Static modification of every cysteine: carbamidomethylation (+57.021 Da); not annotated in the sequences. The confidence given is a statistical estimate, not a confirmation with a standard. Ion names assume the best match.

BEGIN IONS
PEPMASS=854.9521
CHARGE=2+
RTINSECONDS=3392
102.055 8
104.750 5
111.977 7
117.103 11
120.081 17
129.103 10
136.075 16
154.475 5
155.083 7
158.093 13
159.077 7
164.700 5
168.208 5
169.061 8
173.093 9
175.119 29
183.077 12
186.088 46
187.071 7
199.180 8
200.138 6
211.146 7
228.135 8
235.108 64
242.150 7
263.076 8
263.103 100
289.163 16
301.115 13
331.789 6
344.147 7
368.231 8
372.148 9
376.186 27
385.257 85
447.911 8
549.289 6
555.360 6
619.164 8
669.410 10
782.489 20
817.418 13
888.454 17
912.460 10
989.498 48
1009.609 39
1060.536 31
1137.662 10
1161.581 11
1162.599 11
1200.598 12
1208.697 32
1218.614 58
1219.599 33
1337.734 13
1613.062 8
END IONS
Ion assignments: {"175.119": "y1", "385.257": "y3", "555.360": "y5", "669.410": "y6", "782.489": "y7", "1009.609": "y9", "1137.662": "y10", "1208.697": "y11", "1337.734": "y12", "186.088": "b2", "301.115": "b3", "372.148": "b4", "368.231": "y3-17", "169.061": "b2-17", "158.093": "a2", "102.055": "imm E"}
ID: NADAEAQNILNAVPLR (0.99)
Calculated monoisotopic mass: 1707.8904 Da | Bond coverage: 11 of 15 | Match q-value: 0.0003 | Neutral mass: 1707.890 Da | Order not fixed by the main ion series: N1-A2, N8-I9, A12-V13, P14-L15
Likely co-fragmented peptide: DFLLGTATASAQIEGGR [z=2] - b2 263.103, y3 289.163, b3 376.186, y8 817.418, y9 888.454, y10 989.498, y11 1060.536, y12 1161.581

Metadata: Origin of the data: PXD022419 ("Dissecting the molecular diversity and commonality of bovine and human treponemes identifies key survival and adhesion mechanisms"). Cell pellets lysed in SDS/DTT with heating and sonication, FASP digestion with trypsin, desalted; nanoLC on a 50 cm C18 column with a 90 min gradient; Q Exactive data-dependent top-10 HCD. Sample conditions: organism: Treponema pedis; material: cell pellet. Digestion: trypsin. Instrument for these spectra: Q Exactive.